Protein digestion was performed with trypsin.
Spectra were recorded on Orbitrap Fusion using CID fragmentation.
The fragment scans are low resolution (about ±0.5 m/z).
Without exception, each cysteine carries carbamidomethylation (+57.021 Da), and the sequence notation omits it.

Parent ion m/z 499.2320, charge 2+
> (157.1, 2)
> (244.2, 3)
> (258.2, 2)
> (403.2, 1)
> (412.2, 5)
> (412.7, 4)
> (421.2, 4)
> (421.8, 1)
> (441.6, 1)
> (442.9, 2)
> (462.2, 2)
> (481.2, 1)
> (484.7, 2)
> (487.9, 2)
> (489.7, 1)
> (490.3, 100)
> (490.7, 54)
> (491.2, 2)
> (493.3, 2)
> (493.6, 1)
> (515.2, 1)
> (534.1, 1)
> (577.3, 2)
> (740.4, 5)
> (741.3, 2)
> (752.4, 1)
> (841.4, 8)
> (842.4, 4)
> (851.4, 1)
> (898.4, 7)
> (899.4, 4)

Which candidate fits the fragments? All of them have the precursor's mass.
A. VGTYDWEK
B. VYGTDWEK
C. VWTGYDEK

Option: A; peptide: VGTYDWEK.

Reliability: 99%
Ions assigned: 462.2 (y3), 577.3 (y4), 740.4 (y5), 841.4 (y6), 898.4 (y7), 851.4 (b7), 412.2 (y6-H2O^2), 403.2 (b4-H2O), 490.3 (parent-H2O^2), 741.3 (y5+i), 842.4 (y6+i), 899.4 (y7+i)